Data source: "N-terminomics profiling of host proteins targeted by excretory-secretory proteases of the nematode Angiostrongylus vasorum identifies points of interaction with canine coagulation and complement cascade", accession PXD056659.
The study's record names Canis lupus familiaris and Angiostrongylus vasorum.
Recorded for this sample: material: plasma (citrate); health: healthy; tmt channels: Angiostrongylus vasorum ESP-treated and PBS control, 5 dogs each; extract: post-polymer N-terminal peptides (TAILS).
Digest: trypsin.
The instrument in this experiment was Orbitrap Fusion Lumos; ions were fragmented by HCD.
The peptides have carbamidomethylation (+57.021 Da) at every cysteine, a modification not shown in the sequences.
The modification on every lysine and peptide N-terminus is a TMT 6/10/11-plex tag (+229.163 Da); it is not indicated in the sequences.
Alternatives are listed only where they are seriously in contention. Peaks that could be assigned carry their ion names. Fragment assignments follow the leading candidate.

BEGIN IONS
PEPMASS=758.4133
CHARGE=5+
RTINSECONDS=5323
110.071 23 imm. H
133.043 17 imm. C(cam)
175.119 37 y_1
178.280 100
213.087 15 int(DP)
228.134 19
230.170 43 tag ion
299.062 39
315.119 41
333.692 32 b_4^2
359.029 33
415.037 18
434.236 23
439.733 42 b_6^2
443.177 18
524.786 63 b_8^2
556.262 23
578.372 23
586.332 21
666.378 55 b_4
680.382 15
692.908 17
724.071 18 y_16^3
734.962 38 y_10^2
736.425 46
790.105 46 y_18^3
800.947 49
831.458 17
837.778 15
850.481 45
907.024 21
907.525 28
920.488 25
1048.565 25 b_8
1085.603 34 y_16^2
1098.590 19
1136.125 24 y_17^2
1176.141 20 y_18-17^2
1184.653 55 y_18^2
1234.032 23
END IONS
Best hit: LHADPDLGVLCPTGCQLQDTLVKQERPIR [highly likely]
Calculated monoisotopic mass: 3787.0279 Da
Mass error: +0.6 ppm
Specificity: one end was not made by the enzyme